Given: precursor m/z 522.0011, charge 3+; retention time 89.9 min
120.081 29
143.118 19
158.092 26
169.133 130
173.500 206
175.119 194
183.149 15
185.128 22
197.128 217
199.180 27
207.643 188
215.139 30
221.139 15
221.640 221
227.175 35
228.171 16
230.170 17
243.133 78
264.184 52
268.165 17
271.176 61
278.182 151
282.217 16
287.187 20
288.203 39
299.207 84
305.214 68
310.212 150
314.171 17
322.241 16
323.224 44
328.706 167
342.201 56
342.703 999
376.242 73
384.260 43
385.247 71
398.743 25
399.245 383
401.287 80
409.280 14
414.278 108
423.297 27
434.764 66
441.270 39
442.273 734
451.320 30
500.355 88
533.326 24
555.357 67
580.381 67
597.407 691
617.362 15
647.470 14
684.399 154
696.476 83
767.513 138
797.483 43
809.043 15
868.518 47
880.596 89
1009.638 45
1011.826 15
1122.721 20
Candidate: (tmtpro)-HLELAVPVILR
Estimated confidence: firm, 99%
Calculated monoisotopic mass: 1562.9833 Da
Precursor error: -1.2 ppm
Share of listed intensity explained: 82%
Species: Rattus norvegicus
Precursor neutral mass: 1562.981 Da
Residues whose order the peaks leave open: none
Peak assignments: 342.703 = b3²⁺ | 442.273 = b1 | 597.407 = y5 | 399.245 = b4²⁺ | 221.640 = b1²⁺ | 197.128 = internal-VP | 175.119 = y1 | 684.399 = b3 | 278.182 = b2²⁺ | 310.212 = internal-PVI | 767.513 = y7 | 169.133 = internal-VP-CO | 414.278 = a1 | 880.596 = y8 | 500.355 = y4 | 299.207 = y5²⁺ | 696.476 = y6 | 401.287 = y3 | 243.133 = internal-LE | 305.214 = tag ion | 555.357 = b2 | 580.381 = y5-NH3 | 434.764 = b5²⁺ | 271.176 = y2-NH3 | 868.518 = b5 | 1009.638 = y9 | 384.260 = y7²⁺ | 797.483 = b4 | 288.203 = y2 | 227.175 = internal-IL | 215.139 = internal-LE-CO | 423.297 = internal-PVIL | 199.180 = internal-IL-CO | 158.092 = y1-NH3 | 185.128 = internal-LA | 1122.721 = y10 | 268.165 = internal-AVP | 314.171 = internal-ELA | 409.280 = internal-VPVI

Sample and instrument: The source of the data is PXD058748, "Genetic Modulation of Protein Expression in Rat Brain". Sampled organism(s): Rattus norvegicus. Sample details: material: whole brain. Protein digestion was performed with trypsin. MS instrument: Orbitrap Fusion | fragmentation: HCD.